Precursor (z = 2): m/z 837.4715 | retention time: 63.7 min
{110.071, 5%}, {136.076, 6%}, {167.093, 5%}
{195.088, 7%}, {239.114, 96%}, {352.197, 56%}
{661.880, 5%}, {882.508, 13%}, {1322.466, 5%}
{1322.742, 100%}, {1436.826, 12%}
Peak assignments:
mz,ion
110.07,immonium H
239.11,b2
352.20,b3
661.88,y12++
882.51,y8
1322.74,y12
Sequences that fit:
1. THLPTIESAIHSVLR | 0.60

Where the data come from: The sample under study is from Homo sapiens. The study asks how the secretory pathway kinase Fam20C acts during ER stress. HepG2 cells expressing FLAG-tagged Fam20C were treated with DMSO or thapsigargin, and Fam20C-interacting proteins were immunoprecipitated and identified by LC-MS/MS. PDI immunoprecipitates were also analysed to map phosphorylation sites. Conditions of this sample: strain: HepG2; material: cells; genotype: FLAG-tagged Fam20C overexpression; extract: anti-FLAG immunoprecipitation, in-gel digest. The digesting enzyme was trypsin. Note that the data were acquired on Q Exactive with HCD fragmentation.